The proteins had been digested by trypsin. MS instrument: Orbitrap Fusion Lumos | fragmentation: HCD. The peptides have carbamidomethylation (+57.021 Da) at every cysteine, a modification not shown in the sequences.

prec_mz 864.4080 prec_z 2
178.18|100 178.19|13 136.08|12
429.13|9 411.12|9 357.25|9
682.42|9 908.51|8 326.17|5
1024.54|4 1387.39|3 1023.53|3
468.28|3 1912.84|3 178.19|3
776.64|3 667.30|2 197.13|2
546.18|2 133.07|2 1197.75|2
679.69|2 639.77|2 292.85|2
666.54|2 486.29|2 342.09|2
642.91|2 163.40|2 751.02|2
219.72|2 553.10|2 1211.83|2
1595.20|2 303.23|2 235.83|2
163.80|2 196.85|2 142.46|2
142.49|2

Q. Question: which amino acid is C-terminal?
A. Lysine, K.

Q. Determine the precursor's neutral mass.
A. The expression (m/z − 1.00728) × 2 evaluates to 1726.801 Da.

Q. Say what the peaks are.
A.
y(3) +PLK	357.25
y(4) +E	486.29
y(6) +PV	682.42
y(8) +PE	908.51
y(9) +D	1023.53
b(3) +[Gln->pyro-Glu]-QDD	342.09
b(4) +S	429.13
y(4)-18	468.28
b(4)-18	411.12
internal-IDP	326.17
immonium Y	136.08
y(9) 13C	1024.54

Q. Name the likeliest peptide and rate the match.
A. [Gln->pyro-Glu]-QDDSYIDPEPVEPLK, 0.99

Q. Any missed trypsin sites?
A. None.

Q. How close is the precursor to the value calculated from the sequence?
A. Expected m/z 864.4042; deviation +4.4 ppm.

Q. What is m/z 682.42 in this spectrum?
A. The peak at m/z 682.42 is assigned to y(6), which represents the last 6 residues (PVEPLK), charge 1+.

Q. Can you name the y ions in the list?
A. y3, y4, y6, y8 and y9.